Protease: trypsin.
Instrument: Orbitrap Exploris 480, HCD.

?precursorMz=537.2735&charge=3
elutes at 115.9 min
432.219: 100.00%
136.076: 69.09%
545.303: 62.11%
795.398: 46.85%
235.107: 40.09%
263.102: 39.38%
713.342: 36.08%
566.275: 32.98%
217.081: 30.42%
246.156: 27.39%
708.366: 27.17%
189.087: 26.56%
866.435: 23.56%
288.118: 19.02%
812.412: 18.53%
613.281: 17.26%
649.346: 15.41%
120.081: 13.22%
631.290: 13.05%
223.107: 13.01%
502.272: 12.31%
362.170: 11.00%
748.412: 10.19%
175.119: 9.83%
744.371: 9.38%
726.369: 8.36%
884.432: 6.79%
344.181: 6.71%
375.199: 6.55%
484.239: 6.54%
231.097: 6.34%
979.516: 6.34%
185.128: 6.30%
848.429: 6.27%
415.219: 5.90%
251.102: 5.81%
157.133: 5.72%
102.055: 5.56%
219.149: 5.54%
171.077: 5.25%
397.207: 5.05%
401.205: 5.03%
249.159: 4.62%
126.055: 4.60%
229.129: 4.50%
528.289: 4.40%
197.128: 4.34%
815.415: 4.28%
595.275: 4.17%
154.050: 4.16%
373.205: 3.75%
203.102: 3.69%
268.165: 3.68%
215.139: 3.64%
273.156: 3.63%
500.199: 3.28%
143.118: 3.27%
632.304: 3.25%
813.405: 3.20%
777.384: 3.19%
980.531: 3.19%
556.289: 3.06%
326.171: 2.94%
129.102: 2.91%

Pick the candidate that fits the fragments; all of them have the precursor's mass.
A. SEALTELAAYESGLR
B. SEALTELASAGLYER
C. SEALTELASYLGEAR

SEALTELASYLGEAR, candidate C. b and y ions matched in the spectrum: 10 for A, 11 for B and 16 for C.

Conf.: 99%
What each peak is:
imm. E 102.055
imm. Y 136.076
internal AL-CO 157.133
y1 175.119
internal AL 185.128
a2 189.087
internal LT-H2O 197.128
internal TE-CO 203.102
internal LT 215.139
b2 217.081
internal SY-CO 223.107
y2-NH3 229.129
internal TE 231.097
y2 246.156
internal SY 251.102
y5 2+ 273.156
b3 288.118
internal LTE-H2O 326.171
internal LTE 344.181
a4 373.205
y3 375.199
b4 401.205
internal EALT 415.219
y4 432.219
b5-H2O 484.239
y5 545.303
b6-H2O 613.281
b6 631.290
y6 708.366
b7-H2O 726.369
b7 744.371
y7-H2O 777.384
y7 795.398
b8 815.415
y8-H2O 848.429
y8 866.435
b9-H2O 884.432
y9 979.516
Probable second peptide in the scan: DFVFPM(ox)FR, charge 2, m/z 537.76; its peaks: b2 263.102, b3 362.170, y4 566.275, y5 713.342, y6 812.412